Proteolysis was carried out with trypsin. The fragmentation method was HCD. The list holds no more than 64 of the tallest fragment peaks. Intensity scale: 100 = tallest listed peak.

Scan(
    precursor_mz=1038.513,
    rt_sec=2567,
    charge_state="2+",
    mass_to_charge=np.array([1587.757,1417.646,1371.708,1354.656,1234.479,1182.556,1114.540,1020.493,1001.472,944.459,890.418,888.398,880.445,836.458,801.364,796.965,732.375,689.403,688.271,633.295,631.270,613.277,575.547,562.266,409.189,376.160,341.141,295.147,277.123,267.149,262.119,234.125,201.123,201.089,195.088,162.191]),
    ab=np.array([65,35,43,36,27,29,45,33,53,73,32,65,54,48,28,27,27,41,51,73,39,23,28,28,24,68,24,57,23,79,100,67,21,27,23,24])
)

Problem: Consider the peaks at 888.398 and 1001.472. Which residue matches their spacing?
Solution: Gap of 113.074 observed, consistent with residue mass 113.084 for leucine or isoleucine (L/I).

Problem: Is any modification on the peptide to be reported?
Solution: Yes, it bears carbamidomethylation on C19.

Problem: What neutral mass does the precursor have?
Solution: Mass (neutral) 2075.011 Da, computed as (m/z − 1.00728) × 2.

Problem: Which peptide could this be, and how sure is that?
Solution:
1) NFNIDTGSILISIGHIDSC(cam): near certain, 99%

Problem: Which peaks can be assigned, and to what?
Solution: 688.271 y6+, 801.364 y7+, 888.398 y8+, 1001.472 y9+, 1114.540 y10+, 1371.708 y13+, 1587.757 y15+, 262.119 b2+, 376.160 b3+, 944.459 b9-H2O+, 234.125 a2+, 195.088 int(GH), 201.123 int(SI)

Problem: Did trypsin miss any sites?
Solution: Zero missed sites.

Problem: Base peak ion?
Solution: The signal at m/z 262.119 is annotated b2+: the first 2 residues (NF), charge 1+.

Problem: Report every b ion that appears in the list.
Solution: b2 and b3.

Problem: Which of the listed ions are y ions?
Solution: y6, y7, y8, y9, y10, y13 and y15.